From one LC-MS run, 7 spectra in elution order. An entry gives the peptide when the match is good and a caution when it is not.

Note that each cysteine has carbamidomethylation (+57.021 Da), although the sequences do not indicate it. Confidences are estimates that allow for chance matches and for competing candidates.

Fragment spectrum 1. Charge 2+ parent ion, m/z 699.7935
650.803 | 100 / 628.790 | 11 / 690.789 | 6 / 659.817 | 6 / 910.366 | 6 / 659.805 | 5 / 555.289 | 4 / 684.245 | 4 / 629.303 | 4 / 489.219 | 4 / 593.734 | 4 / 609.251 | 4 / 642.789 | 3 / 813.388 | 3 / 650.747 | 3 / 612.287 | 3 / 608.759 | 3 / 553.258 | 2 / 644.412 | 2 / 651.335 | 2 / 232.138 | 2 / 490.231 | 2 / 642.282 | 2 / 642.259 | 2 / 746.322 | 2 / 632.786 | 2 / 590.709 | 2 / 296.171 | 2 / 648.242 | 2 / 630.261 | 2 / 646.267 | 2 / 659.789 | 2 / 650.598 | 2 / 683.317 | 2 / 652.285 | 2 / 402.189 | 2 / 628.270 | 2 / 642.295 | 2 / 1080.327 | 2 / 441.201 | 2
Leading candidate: IRDTS[Phospho]QEPCGR 0.55 or VRDT[Phospho]TQEPCGR 0.15 or IRDT[Phospho]SQEPCGR 0.15
Ions assigned (best match):
650.803 | 100 precursor-H3PO4^2+ / 628.790 | 11 ? / 690.789 | 6 precursor-H2O^2+ / 659.817 | 6 ? / 910.366 | 6 b7 / 659.805 | 5 ? / 555.289 | 4 b5-H3PO4 / 684.245 | 4 ? / 629.303 | 4 ? / 489.219 | 4 y4 / 593.734 | 4 ? / 609.251 | 4 ? / 642.789 | 3 ? / 813.388 | 3 ? / 650.747 | 3 ? / 612.287 | 3 ? / 608.759 | 3 ? / 553.258 | 2 ? / 644.412 | 2 ? / 651.335 | 2 ? / 232.138 | 2 y2 / 490.231 | 2 ? / 642.282 | 2 ? / 642.259 | 2 ? / 746.322 | 2 y6 / 632.786 | 2 ? / 590.709 | 2 ? / 296.171 | 2 ? / 648.242 | 2 ? / 630.261 | 2 ? / 646.267 | 2 ? / 659.789 | 2 ? / 650.598 | 2 ? / 683.317 | 2 ? / 652.285 | 2 ? / 402.189 | 2 ? / 628.270 | 2 ? / 642.295 | 2 ? / 1080.327 | 2 ? / 441.201 | 2 ?

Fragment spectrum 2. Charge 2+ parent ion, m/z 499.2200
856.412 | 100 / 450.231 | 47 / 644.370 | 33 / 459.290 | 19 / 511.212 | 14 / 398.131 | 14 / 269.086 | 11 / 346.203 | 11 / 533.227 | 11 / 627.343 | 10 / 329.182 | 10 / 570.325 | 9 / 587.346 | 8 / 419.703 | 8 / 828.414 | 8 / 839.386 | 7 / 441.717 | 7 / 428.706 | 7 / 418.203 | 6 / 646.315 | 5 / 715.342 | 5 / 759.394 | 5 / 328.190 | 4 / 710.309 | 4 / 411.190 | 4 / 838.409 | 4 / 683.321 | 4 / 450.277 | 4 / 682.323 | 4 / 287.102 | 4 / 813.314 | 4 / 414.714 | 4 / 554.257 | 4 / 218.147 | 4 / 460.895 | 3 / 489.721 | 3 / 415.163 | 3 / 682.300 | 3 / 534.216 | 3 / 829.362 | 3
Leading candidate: AS[Phospho]DGQLQAK 0.99
Mods: phosphorylation on S2
Formula: C37H65N12O18P
Precursor error: -2.3 ppm
From protein: SH2 domain-containing protein 3A (SH2D3A, Q9BRG2)
Ions assigned:
856.412 | 100 ? / 450.231 | 47 precursor-H3PO4^2+ / 644.370 | 33 y6 / 459.290 | 19 y4 / 511.212 | 14 ? / 398.131 | 14 ? / 269.086 | 11 ? / 346.203 | 11 y3 / 533.227 | 11 ? / 627.343 | 10 y6-NH3 / 329.182 | 10 y3-NH3 / 570.325 | 9 y5-NH3 / 587.346 | 8 y5 / 419.703 | 8 ? / 828.414 | 8 y8-H3PO4 / 839.386 | 7 ? / 441.717 | 7 ? / 428.706 | 7 ? / 418.203 | 6 ? / 646.315 | 5 ? / 715.342 | 5 ? / 759.394 | 5 y7 / 328.190 | 4 ? / 710.309 | 4 ? / 411.190 | 4 ? / 838.409 | 4 ? / 683.321 | 4 ? / 450.277 | 4 ? / 682.323 | 4 b7-H3PO4 / 287.102 | 4 ? / 813.314 | 4 ? / 414.714 | 4 y8-H3PO4^2+ / 554.257 | 4 b6-H3PO4 / 218.147 | 4 y2 / 460.895 | 3 ? / 489.721 | 3 ? / 415.163 | 3 ? / 682.300 | 3 ? / 534.216 | 3 ? / 829.362 | 3 ?

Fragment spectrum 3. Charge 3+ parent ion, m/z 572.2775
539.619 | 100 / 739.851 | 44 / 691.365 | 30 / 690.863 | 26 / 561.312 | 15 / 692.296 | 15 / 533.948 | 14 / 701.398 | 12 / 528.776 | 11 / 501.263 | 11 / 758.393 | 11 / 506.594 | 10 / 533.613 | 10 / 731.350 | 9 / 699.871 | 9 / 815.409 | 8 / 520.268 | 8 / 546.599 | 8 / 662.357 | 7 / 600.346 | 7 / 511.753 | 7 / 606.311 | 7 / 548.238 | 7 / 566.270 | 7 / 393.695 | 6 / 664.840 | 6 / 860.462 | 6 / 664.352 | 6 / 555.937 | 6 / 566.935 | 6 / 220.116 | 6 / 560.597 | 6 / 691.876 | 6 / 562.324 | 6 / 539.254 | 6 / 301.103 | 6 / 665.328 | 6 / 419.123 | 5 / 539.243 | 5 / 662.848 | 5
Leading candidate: VHGPGIQS[Phospho]GTTNKPNK 0.75 or VHGPGIQSGT[Phospho]TNKPNK 0.15
Too few site-determining ions to place the modification firmly.
From protein: Filamin-A (FLNA, P21333)
Ions assigned (best match):
539.619 | 100 precursor-H3PO4^3+ / 739.851 | 44 y14^2+ / 691.365 | 30 y14-H3PO4^2+ isotope / 690.863 | 26 y14-H3PO4^2+ / 561.312 | 15 b6 / 692.296 | 15 ? / 533.948 | 14 ? / 701.398 | 12 y6 / 528.776 | 11 y10-H3PO4^2+ / 501.263 | 11 ? / 758.393 | 11 b8-H3PO4 / 506.594 | 10 ? / 533.613 | 10 ? / 731.350 | 9 y14-NH3^2+ / 699.871 | 9 ? / 815.409 | 8 b9-H3PO4 / 520.268 | 8 ? / 546.599 | 8 ? / 662.357 | 7 y13-H3PO4^2+ / 600.346 | 7 y5 / 511.753 | 7 ? / 606.311 | 7 ? / 548.238 | 7 ? / 566.270 | 7 precursor-H2O^3+ / 393.695 | 6 ? / 664.840 | 6 ? / 860.462 | 6 ? / 664.352 | 6 ? / 555.937 | 6 ? / 566.935 | 6 ? / 220.116 | 6 ? / 560.597 | 6 ? / 691.876 | 6 ? / 562.324 | 6 ? / 539.254 | 6 y15^3+ / 301.103 | 6 ? / 665.328 | 6 ? / 419.123 | 5 ? / 539.243 | 5 ? / 662.848 | 5 ?

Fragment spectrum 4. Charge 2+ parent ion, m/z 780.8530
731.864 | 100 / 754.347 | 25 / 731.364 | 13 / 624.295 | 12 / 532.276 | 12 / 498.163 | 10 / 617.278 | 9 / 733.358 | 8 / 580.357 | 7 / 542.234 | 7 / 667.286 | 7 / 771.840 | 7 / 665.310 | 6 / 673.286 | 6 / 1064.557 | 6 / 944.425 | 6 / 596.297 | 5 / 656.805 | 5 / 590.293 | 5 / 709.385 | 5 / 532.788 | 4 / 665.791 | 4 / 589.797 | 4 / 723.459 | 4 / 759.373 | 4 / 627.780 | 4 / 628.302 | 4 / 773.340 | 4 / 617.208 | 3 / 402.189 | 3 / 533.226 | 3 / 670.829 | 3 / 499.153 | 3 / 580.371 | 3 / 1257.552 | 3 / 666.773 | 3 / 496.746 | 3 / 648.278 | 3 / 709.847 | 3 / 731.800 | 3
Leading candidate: SKS[Phospho]DPVLHPSEER 0.95
Mods: phosphorylation on S3
Formula: C62H102N19O26P
Precursor error: -4.3 ppm
From protein: Endosomal transmembrane epsin interactor 1 (ENTREP1, Q15884)
Ions assigned:
731.864 | 100 precursor-H3PO4^2+ / 754.347 | 25 y6 / 731.364 | 13 ? / 624.295 | 12 y11-H3PO4^2+ / 532.276 | 12 y9^2+ / 498.163 | 10 b4 / 617.278 | 9 y5 / 733.358 | 8 ? / 580.357 | 7 ? / 542.234 | 7 ? / 667.286 | 7 ? / 771.840 | 7 precursor-H2O^2+ / 665.310 | 6 ? / 673.286 | 6 y11^2+ / 1064.557 | 6 ? / 944.425 | 6 b8 / 596.297 | 5 b6-H3PO4 / 656.805 | 5 ? / 590.293 | 5 y10^2+ isotope / 709.385 | 5 b7-H3PO4 / 532.788 | 4 ? / 665.791 | 4 ? / 589.797 | 4 y10^2+ / 723.459 | 4 ? / 759.373 | 4 ? / 627.780 | 4 ? / 628.302 | 4 ? / 773.340 | 4 ? / 617.208 | 3 ? / 402.189 | 3 ? / 533.226 | 3 ? / 670.829 | 3 ? / 499.153 | 3 ? / 580.371 | 3 ? / 1257.552 | 3 b11 / 666.773 | 3 ? / 496.746 | 3 ? / 648.278 | 3 ? / 709.847 | 3 ? / 731.800 | 3 ?

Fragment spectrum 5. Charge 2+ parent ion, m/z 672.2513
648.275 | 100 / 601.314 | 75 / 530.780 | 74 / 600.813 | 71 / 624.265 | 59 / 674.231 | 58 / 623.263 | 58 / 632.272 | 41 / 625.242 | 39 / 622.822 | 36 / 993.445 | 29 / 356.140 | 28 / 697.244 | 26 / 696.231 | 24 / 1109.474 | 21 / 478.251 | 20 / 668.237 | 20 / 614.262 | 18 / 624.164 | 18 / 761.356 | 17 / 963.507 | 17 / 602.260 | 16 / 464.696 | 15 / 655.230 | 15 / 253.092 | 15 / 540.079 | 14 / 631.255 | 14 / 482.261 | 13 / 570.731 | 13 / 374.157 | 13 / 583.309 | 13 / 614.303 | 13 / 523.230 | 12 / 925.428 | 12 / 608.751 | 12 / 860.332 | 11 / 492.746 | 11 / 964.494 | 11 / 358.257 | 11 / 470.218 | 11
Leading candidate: HDS[Phospho]YIPCSER 0.90
Mods: phosphorylation on S3
Formula: C52H79N16O22PS
Precursor error: -9.9 ppm
From protein: ARF GTPase-activating protein GIT2 (GIT2, Q14161)
Ions assigned:
648.275 | 100 y5 / 601.314 | 75 ? / 530.780 | 74 ? / 600.813 | 71 ? / 624.265 | 59 ? / 674.231 | 58 ? / 623.263 | 58 precursor-H3PO4^2+ / 632.272 | 41 ? / 625.242 | 39 ? / 622.822 | 36 ? / 993.445 | 29 y8-H3PO4 / 356.140 | 28 ? / 697.244 | 26 ? / 696.231 | 24 b5 / 1109.474 | 21 ? / 478.251 | 20 ? / 668.237 | 20 ? / 614.262 | 18 ? / 624.164 | 18 ? / 761.356 | 17 y6 / 963.507 | 17 ? / 602.260 | 16 ? / 464.696 | 15 ? / 655.230 | 15 ? / 253.092 | 15 b2 / 540.079 | 14 ? / 631.255 | 14 y5-NH3 / 482.261 | 13 ? / 570.731 | 13 ? / 374.157 | 13 ? / 583.309 | 13 ? / 614.303 | 13 ? / 523.230 | 12 ? / 925.428 | 12 ? / 608.751 | 12 ? / 860.332 | 11 ? / 492.746 | 11 ? / 964.494 | 11 ? / 358.257 | 11 ? / 470.218 | 11 ?

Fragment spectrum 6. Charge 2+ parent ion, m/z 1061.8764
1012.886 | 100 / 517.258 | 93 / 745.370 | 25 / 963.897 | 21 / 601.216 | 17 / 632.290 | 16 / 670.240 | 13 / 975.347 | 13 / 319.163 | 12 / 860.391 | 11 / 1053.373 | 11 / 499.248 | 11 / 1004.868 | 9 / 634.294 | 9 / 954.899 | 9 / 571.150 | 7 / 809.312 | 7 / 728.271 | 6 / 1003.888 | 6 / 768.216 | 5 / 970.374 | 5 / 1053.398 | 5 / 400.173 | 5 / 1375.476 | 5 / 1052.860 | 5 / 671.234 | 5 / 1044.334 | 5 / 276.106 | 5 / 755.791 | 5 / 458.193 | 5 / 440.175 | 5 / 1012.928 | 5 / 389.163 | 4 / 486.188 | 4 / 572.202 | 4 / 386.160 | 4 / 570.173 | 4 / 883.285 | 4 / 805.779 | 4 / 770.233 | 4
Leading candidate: SSHSSDS[Phospho]GGS[Phospho]DVDLDPTDGK 0.80
Ions assigned:
1012.886 | 100 precursor-H3PO4^2+ / 517.258 | 93 y5 / 745.370 | 25 y7 / 963.897 | 21 ? / 601.216 | 17 b6 / 632.290 | 16 y6 / 670.240 | 13 b7-H3PO4 / 975.347 | 13 ? / 319.163 | 12 y3 / 860.391 | 11 y8 / 1053.373 | 11 precursor-NH3^2+ / 499.248 | 11 y5-H2O / 1004.868 | 9 ? / 634.294 | 9 ? / 954.899 | 9 ? / 571.150 | 7 ? / 809.312 | 7 ? / 728.271 | 6 ? / 1003.888 | 6 ? / 768.216 | 5 b7 / 970.374 | 5 ? / 1053.398 | 5 ? / 400.173 | 5 ? / 1375.476 | 5 ? / 1052.860 | 5 precursor-H2O^2+ / 671.234 | 5 ? / 1044.334 | 5 ? / 276.106 | 5 ? / 755.791 | 5 ? / 458.193 | 5 ? / 440.175 | 5 ? / 1012.928 | 5 ? / 389.163 | 4 ? / 486.188 | 4 b5 / 572.202 | 4 ? / 386.160 | 4 ? / 570.173 | 4 ? / 883.285 | 4 ? / 805.779 | 4 ? / 770.233 | 4 ?

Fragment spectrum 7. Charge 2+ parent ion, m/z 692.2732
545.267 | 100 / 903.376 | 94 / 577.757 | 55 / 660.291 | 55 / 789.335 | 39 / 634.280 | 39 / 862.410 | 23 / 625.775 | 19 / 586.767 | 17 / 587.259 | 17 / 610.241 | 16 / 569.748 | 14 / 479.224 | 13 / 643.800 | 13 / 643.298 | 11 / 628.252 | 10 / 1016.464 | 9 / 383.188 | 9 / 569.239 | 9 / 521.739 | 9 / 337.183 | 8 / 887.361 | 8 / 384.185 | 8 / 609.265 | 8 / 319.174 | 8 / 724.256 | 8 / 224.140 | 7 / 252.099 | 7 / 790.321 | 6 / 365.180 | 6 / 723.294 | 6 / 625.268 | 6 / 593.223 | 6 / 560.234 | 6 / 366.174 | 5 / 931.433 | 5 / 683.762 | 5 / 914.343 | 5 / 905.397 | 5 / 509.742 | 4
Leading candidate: [Acetyl]-ASS[Phospho]LNEDPEGSR 0.55 or [Acetyl]-AS[Phospho]SLNEDPEGSR 0.45
Too few site-determining ions to place the modification firmly.
From protein: ADP-ribose glycohydrolase OARD1 (OARD1, Q9Y530)
Ions assigned (best match):
545.267 | 100 y5 / 903.376 | 94 y8 / 577.757 | 55 ? / 660.291 | 55 y6 / 789.335 | 39 y7 / 634.280 | 39 ? / 862.410 | 23 ? / 625.775 | 19 ? / 586.767 | 17 y11-H3PO4^2+ / 587.259 | 17 ? / 610.241 | 16 ? / 569.748 | 14 ? / 479.224 | 13 ? / 643.800 | 13 ? / 643.298 | 11 ? / 628.252 | 10 ? / 1016.464 | 9 y9 / 383.188 | 9 b4-H3PO4 / 569.239 | 9 ? / 521.739 | 9 ? / 337.183 | 8 ? / 887.361 | 8 ? / 384.185 | 8 ? / 609.265 | 8 ? / 319.174 | 8 y3 / 724.256 | 8 b6 / 224.140 | 7 ? / 252.099 | 7 ? / 790.321 | 6 ? / 365.180 | 6 ? / 723.294 | 6 ? / 625.268 | 6 ? / 593.223 | 6 ? / 560.234 | 6 ? / 366.174 | 5 ? / 931.433 | 5 ? / 683.762 | 5 precursor-NH3^2+ / 914.343 | 5 ? / 905.397 | 5 ? / 509.742 | 4 ?

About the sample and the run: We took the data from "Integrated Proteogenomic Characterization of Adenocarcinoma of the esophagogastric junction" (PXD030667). The sample comes from Homo sapiens. The sample was digested using trypsin. Analysis was carried out on autoflex.